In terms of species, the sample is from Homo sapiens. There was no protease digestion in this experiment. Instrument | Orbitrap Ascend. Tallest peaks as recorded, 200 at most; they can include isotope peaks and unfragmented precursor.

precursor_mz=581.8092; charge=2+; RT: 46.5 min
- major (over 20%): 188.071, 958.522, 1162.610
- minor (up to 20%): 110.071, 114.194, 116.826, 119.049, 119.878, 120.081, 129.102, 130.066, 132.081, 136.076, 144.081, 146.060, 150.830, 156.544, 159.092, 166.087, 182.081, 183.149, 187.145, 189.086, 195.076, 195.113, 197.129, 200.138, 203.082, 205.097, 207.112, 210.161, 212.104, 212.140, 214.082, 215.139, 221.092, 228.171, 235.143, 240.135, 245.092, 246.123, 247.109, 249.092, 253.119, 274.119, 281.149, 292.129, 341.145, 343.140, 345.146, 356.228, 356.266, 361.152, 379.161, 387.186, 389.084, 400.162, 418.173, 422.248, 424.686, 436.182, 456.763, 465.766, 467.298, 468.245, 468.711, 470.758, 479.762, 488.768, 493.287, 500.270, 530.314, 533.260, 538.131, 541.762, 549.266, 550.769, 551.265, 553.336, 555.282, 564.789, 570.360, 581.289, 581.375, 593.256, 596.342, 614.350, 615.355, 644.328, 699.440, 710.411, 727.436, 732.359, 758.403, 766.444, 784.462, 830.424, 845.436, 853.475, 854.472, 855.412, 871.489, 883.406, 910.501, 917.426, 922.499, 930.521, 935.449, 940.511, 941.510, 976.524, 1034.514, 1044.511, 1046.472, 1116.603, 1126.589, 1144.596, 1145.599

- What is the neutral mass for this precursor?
  1161.604 Da, found by subtracting 1.00728 from the m/z and multiplying the difference by 2.

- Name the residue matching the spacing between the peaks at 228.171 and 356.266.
  The gap equals 128.095 and corresponds to lysine (K), which has a residue mass of 128.095.

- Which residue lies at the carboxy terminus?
  Tryptophan (W).

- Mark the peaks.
  205.10 is y1 +W, 292.13 is y2 +S, 379.16 is y3 +S, 436.18 is y4 +G, 549.27 is y5 +I, 935.45 is y8 +KEE, 1034.51 is y9 +V, 228.17 is b2 +KV, 356.27 is b3 +K, 614.35 is b5 +EE, 727.44 is b6 +I, 784.46 is b7 +G, 871.49 is b8 +S, 958.52 is b9 +S, 479.76 is b9++, 274.12 is y2-H2O, 361.15 is y3-H2O, 418.17 is y4-H2O, 210.16 is b2-H2O, 467.30 is b4-H2O, 596.34 is b5-H2O, 710.41 is b6-NH3, 766.44 is b7-H2O, 853.48 is b8-H2O, 940.51 is b9-H2O, 470.76 is b9-H2O++, 699.44 is a6, 930.52 is a9, 1162.61 is precursor, 387.19 is int(KEE), 500.27 is int(KEEI), 159.09 is imm W, 615.36 is b5 iso1, 854.47 is b8-H2O iso1, 941.51 is b9-H2O iso1

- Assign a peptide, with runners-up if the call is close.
  KVKEEIGSSW
Match probability: 99%